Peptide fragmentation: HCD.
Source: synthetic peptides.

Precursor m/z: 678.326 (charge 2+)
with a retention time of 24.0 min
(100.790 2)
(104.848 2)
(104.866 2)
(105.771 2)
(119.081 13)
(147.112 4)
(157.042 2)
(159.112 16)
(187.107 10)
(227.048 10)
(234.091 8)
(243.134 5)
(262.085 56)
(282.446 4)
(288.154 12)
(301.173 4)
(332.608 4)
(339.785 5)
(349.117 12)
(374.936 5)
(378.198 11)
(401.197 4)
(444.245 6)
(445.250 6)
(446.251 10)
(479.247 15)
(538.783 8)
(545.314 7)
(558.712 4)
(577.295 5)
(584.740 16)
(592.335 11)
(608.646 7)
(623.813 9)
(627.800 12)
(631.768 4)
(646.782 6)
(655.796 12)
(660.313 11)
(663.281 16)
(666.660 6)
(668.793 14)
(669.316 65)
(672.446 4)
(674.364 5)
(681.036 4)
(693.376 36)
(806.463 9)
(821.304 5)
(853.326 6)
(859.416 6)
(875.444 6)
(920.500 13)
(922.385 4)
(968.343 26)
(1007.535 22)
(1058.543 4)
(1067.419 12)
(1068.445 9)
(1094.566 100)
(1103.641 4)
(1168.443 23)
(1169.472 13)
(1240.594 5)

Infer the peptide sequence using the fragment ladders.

The precursor m/z of 678.326 at charge 2+ translates to a neutral mass of 1354.637 Da.

Starting from water plus a proton (19.018), the y series reads from the C-terminus:
y1 147.112: +128.094 = K
y(n) 378.198: +231.086 = a gap that may be A + C(+57.02) (this step gives no order)
y(n) 479.247: +101.049 = T
y(n) 592.335: +113.088 = L/I
y(n) 693.376: +101.041 = T
y(n) 806.463: +113.087 = L/I
y(n) 920.500: +114.037 = N
y(n) 1007.535: +87.035 = S
y(n) 1094.566: +87.031 = S
From the final y ion to the whole peptide (MH+): 261.08 = a gap that may be C(+57.02) + T, or M(+15.99) + N (this step gives no order)

Start at 1.007 (a proton) and follow the b series from the N-terminus:
b2 262.085: +261.078 = a gap that may be C(+57.02) + T, or M(+15.99) + N (this step gives no order)
b3 349.117: +87.032 = S
b(n) 663.281: +314.164 = a gap that may be K + W (this step gives no order)

Together the steps give <gap 261.078>SSNLTLT<gap 231.086>K, with each open stretch written as its mass. Read L as L or I.

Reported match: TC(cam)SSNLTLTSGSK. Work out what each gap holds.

261.078 Da is TC(cam), whose residues add up to 261.078.
231.086 Da is SGS, whose residues add up to 231.086.
Total: 1354.640 Da calculated, 1354.637 Da from the precursor.

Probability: 99%
Identified fragments: 147.112 = y1, 234.091 = a2, 262.085 = b2, 288.154 = y6-17^2, 349.117 = b3, 378.198 = y4, 479.247 = y5, 538.783 = y11-18^2, 592.335 = y6, 627.800 = y12^2, 663.281 = b6, 669.316 = precursor-18^2, 693.376 = y7, 806.463 = y8, 920.500 = y9, 1007.535 = y10, 1094.566 = y11